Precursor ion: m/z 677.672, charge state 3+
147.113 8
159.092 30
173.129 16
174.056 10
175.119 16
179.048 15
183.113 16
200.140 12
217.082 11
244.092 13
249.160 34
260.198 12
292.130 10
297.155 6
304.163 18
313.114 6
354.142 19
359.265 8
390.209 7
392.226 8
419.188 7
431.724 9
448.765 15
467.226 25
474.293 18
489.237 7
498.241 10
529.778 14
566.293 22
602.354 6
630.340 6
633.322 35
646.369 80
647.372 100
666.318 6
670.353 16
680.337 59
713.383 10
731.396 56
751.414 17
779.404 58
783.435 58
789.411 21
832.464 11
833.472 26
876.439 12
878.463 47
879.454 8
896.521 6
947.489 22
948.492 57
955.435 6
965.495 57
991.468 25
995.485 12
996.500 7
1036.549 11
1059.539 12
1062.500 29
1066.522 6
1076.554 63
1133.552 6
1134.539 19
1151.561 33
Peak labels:
- 147.113: y1
- 260.198: y2
- 359.265: y3
- 474.293: y4
- 602.354: y5
- 731.396: y6
- 878.463: y7
- 965.495: y8
- 1151.561: y10
- 217.082: b2
- 354.142: b3
- 467.226: b4
- 566.293: b5
- 680.337: b6
- 779.404: b7
- 390.209: b7++
- 995.485: b9
- 498.241: b9++
- 1066.522: b10
- 713.383: y6-H2O
- 947.489: y8-H2O
- 1133.552: y10-H2O
- 1134.539: y10-NH3
- 431.724: b8-H2O++
- 489.237: b9-H2O++
- 751.414: a7
- 244.092: int(QD)
- 879.454: y7 M+1
- 996.500: b9 M+1
Potential peptides: {"SEHIVNVTDASFEQDVLK": 0.99}
PTMs: none; Backbone bonds with an ion: 16 of 17; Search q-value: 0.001; Protein: Thioredoxin (trxA, Q9X2T1); Protein's organism: Pseudomonas aeruginosa; Observed mass: 2029.994 Da; Order not fixed by the main ion series: S1-E2

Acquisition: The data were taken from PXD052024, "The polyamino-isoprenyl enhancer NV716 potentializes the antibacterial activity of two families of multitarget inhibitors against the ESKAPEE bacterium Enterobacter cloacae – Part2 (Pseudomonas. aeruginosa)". Origin (species): Pseudomonas aeruginosa BWHPSA046. Sample conditions: strain: PAO1; material: total cell lysate; extract: streptavidin enrichment of desthiobiotin-clicked proteins. Digestion of the proteins employed trypsin. Run on Q Exactive Plus. Processing: isotope clusters collapsed and converted to charge 1; other peaks left as measured.